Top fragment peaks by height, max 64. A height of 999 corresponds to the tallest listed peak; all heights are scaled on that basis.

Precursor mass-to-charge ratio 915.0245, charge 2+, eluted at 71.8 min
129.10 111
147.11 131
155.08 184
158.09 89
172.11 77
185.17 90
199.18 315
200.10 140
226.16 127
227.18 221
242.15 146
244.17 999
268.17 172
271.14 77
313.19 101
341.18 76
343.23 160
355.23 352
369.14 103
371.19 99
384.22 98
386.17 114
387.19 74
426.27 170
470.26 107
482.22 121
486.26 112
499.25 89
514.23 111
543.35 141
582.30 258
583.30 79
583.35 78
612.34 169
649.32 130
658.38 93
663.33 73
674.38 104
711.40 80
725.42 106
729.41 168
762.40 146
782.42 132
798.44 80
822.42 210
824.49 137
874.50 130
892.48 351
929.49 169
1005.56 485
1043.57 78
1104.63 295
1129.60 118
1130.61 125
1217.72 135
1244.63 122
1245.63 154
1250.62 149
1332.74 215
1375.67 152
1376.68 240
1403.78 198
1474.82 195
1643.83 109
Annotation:
m/z 147.11: y1 +K
m/z 244.17: y2 +P
m/z 343.23: y3 +V
m/z 543.35: y5 +SL
m/z 658.38: y6 +D
m/z 729.41: y7 +A
m/z 892.48: y8 +Y
m/z 1005.56: y9 +L
m/z 1104.63: y10 +V
m/z 1217.72: y11 +L
m/z 1332.74: y12 +D
m/z 1403.78: y13 +A
m/z 1474.82: y14 +A
m/z 227.18: b2 +LL
m/z 355.23: b3 +Q
m/z 426.27: b4 +A
m/z 612.34: b6 +AD
m/z 725.42: b7 +L
m/z 824.49: b8 +V
m/z 129.10: y1-H2O
m/z 226.16: y2-H2O
m/z 711.40: y7-H2O
m/z 199.18: a2
m/z 172.11: internal QA-CO
m/z 200.10: internal QA
m/z 242.15: internal LQ
m/z 271.14: internal QAA
m/z 313.19: internal LQA
m/z 371.19: internal AADL
m/z 384.22: internal LQAA
m/z 386.17: internal QAAD
m/z 387.19: internal ADSL
Potential peptides:
* LLQAADLVLYADSLVPK [0.99]
Mods: none | Formula: C85H141N19O25 | Monoisotopic mass: 1828.0346 Da | Share of listed intensity explained: 61% | Cleavages seen: 14 of 16 | Taxon: Synechocystis sp. | Neutral mass: 1828.034 Da
Apparently also in the isolation window: NAPGIMDSLFSLPFYR, charge 2, m/z 914.46; its peaks: y4 582.30, y6 782.42, y7 929.49, y9 1129.60, y10 1244.63, y11 1375.67

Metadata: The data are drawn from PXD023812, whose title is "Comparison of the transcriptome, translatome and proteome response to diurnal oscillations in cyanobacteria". The origin of the sample is Synechocystis sp. PCC 6803 substr. GT-I. Bead-beating lysis in 8 M urea/TEAB, DTT/CAA reduction-alkylation, Lys-C then trypsin digestion, C18 Sep-Pak cleanup; nanoLC on 50 cm C18 column, 90 min gradient, Q Exactive HF data-dependent Top 8 acquisition. Conditions of this sample: strain: PCC 6803 substrain GT-I; material: cells; medium: BG-11; setting: turbidostat photobioreactor, artificial day-night light regime, 7% CO2. Digested with trypsin. Instrument: Q Exactive HF, HCD.